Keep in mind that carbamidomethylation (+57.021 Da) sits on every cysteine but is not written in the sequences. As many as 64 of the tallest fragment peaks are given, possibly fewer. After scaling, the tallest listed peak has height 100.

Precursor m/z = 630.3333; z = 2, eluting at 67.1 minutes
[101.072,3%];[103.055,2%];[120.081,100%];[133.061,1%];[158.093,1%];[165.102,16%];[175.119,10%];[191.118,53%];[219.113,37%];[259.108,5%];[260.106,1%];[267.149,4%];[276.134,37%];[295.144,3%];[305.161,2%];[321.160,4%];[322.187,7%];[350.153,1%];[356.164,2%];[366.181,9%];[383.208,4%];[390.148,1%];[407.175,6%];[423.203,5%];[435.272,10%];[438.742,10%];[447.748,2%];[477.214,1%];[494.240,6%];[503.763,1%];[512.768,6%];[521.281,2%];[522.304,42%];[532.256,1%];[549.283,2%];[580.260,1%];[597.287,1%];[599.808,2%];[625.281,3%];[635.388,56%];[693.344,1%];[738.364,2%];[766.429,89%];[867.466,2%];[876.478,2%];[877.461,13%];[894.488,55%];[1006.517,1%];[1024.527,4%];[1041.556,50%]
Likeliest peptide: AFFQMLSLFR
Assignment confidence: high, 99%
Chemical formula: C61H90N14O13S; Mass error: -1.0 ppm; Matched intensity: 93%; Backbone bonds with an ion: 8 of 9; Organism: Homo sapiens; Residues the ladder does not order: A1-F2
Peak annotations: 101.072 = Q immonium; 120.081 = F immonium; 158.093 = y1-17; 175.119 = y1; 191.118 = a2; 219.113 = b2; 260.106 = int QM; 267.149 = int FF-28; 276.134 = int FQ; 295.144 = int FF; 305.161 = y2-17; 322.187 = y2; 366.181 = b3; 407.175 = int FQM; 423.203 = int FFQ; 435.272 = y3; 438.742 = y7-18^2+; 447.748 = y7^2+; 477.214 = b4-17; 494.240 = b4; 512.768 = y8-17^2+; 521.281 = y8^2+; 522.304 = y4; 597.287 = a5; 625.281 = b5; 635.388 = y5; 738.364 = b6; 766.429 = y6; 876.478 = y7-18; 877.461 = y7-17; 894.488 = y7; 1024.527 = y8-17; 1041.556 = y8

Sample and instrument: Sample: Homo sapiens. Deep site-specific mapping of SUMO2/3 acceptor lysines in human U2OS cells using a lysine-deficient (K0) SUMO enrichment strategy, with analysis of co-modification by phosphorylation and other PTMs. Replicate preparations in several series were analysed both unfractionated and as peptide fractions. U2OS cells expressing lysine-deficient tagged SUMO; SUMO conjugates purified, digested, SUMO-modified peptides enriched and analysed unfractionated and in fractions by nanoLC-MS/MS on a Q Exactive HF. Recorded for this sample: strain: U2OS; material: cells; method: Q Exactive HF; fraction: F6. The digesting enzyme was trypsin. Note that fragmentation was by HCD.